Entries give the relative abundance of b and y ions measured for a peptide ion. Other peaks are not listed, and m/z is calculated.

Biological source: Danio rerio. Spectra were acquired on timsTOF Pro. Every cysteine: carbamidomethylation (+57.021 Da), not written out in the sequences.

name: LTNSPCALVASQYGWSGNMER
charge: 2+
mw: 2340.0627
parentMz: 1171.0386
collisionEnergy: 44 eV
Product m/z	abundance	annotation
304.162	0.28	y2
329.182	0.30	b3
416.214	0.41	b4
513.267	0.27	b5
549.245	0.34	y4
606.266	0.44	y5
673.297	1.00	b6
693.298	0.25	y6
744.334	0.24	b7
857.419	0.60	b8
879.378	0.21	y7
936.399	0.40	y8
956.487	0.32	b9
1027.524	0.53	b10
1099.463	0.27	y9
1114.556	0.15	b11
1227.521	0.20	y10
1242.615	0.09	b12
1314.553	0.33	y11
1385.590	0.28	y12
1484.659	0.18	y13
1648.779	0.07	b15

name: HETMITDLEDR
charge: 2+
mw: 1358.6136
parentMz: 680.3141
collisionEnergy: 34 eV
Product m/z	abundance	annotation
267.109	0.70	b2
290.146	0.57	y2
368.156	0.95	b3
419.188	0.14	y3
499.197	0.26	b4
532.273	0.68	y4
612.281	0.41	b5
647.299	0.41	y5
713.329	0.31	b6
748.347	1.00	y6
828.356	0.28	b7
861.431	0.39	y7
941.440	0.14	b8
992.472	0.75	y8
1070.482	0.44	b9
1093.519	0.73	y9
1222.562	0.22	y10

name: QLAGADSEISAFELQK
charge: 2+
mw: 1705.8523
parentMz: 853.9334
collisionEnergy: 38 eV
Product m/z	abundance	annotation
242.150	0.47	b2
275.171	0.89	y2
313.187	0.92	b3
388.255	0.53	y3
441.246	0.62	b5
517.298	0.79	y4
556.273	0.74	b6
643.305	0.51	b7
664.366	1.00	y5
735.404	0.60	y6
772.347	0.66	b8
822.436	0.79	y7
885.431	0.75	b9
935.520	0.79	y8
1043.500	0.83	b11
1064.562	0.94	y9
1151.594	0.17	y10
1266.621	0.66	y11

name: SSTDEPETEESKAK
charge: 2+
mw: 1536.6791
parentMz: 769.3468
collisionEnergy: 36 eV
Product m/z	abundance	annotation
218.150	0.12	y2
346.245	0.29	y3
391.146	0.86	b4
433.277	0.68	y4
520.189	1.00	b5
562.320	0.51	y5
617.241	0.35	b6
691.362	0.62	y6
746.284	0.22	b7
792.410	0.24	y7
921.452	0.34	y8
1018.505	0.22	y9
1147.548	0.10	y10